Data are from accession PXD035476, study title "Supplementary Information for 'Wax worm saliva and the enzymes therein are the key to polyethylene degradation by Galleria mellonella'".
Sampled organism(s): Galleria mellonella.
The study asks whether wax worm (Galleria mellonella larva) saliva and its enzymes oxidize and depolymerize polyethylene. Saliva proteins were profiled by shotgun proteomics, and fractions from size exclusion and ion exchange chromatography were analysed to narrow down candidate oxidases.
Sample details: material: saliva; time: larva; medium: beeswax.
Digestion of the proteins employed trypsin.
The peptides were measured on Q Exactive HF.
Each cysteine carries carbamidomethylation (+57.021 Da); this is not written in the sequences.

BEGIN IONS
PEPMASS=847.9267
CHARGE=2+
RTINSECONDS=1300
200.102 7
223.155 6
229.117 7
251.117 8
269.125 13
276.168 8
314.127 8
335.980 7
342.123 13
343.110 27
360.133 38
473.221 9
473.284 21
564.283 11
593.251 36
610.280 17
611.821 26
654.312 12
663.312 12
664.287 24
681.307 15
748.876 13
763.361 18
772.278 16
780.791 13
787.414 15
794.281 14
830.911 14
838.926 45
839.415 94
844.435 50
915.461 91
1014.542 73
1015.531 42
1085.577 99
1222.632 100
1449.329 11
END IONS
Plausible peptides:
1. QACIHAVAGNAENALR: 99%
Modifications: only the fixed ones; Molecular formula: C69H115N25O23S; Mass error: +4.1 ppm; Intensity explained: 80%; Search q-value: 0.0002; Measured neutral mass: 1693.839 Da; Order taken from the database: Q1-A2, N10-E12, N13-R16
Fragment assignments:
473.28: y_4
787.41: y_7
844.44: y_8
915.46: y_9
1014.54: y_10
1085.58: y_11
1222.63: y_12
611.82: y_12++
200.10: b_2
360.13: b_3
473.22: b_4
610.28: b_5
681.31: b_6
342.12: b_3-H2O
343.11: b_3-NH3
593.25: b_5-NH3
663.31: b_6-H2O
664.29: b_6-NH3
763.36: b_7-NH3
838.93: p-H2O++
839.42: p-NH3++